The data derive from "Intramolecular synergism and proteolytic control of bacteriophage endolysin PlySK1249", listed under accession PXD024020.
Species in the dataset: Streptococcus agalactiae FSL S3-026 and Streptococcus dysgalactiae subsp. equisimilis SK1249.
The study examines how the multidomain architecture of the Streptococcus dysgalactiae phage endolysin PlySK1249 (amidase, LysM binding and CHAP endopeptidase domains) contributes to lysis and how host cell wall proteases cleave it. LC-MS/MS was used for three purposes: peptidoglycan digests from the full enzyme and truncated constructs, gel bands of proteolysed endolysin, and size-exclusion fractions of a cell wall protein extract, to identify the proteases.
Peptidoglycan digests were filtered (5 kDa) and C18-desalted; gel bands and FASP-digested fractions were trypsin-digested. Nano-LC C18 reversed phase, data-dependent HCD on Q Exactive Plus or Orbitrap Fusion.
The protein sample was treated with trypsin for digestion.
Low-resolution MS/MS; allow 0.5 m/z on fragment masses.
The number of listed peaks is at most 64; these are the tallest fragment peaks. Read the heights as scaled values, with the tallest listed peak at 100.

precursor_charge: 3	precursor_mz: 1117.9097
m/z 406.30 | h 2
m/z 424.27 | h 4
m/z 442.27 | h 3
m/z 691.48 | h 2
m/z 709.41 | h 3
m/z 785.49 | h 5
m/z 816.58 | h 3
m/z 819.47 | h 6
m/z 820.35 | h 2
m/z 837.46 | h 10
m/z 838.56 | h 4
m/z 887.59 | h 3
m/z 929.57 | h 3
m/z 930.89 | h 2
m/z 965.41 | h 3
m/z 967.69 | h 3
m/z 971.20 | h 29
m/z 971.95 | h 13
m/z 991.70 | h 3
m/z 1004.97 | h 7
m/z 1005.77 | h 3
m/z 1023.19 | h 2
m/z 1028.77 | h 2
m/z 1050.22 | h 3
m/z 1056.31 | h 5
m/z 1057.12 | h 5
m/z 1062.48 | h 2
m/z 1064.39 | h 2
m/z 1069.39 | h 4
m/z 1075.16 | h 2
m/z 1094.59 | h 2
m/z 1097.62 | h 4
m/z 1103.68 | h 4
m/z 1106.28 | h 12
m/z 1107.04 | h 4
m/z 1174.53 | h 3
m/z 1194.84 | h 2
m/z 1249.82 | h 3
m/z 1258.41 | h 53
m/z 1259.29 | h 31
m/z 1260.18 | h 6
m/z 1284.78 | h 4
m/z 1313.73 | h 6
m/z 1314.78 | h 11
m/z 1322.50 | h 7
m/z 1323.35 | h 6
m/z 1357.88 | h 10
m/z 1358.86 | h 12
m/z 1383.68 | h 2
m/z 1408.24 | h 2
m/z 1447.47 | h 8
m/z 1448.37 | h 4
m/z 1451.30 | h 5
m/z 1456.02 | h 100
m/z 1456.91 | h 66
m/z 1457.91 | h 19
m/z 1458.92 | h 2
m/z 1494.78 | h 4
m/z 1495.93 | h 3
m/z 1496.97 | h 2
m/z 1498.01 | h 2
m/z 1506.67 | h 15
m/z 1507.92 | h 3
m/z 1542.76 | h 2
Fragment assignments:
m/z 785.49: y7+
m/z 1494.78: y14+
m/z 887.59: y17++ +AAH
m/z 1258.41: y25++
m/z 1357.88: y27++ +AQ
m/z 1456.02: y29++ +PV
m/z 971.20: y29+++
m/z 1506.67: y30++ +T
m/z 442.27: b5+
m/z 709.41: b8+ +PVA
m/z 837.46: b9+ +Q
m/z 929.57: b20++
m/z 424.27: b5-H2O+
m/z 819.47: b9-H2O+
m/z 838.56: b9+ isotope
m/z 1495.93: y14+ isotope
Ranked matches: {"APTATPVAQPASTTNAVAAHPENAGLQPHVAAYK": "90%"}
Calculated monoisotopic mass: 3350.7008 Da; Error: +1.9 ppm; Intensity explained: 45%; Bond coverage: 8 of 33; Precursor neutral mass: 3350.707 Da; Residues whose order the peaks leave open: A1-A4, P6-V7, P10-V17, A18-H20, P21-Q27, P28-K34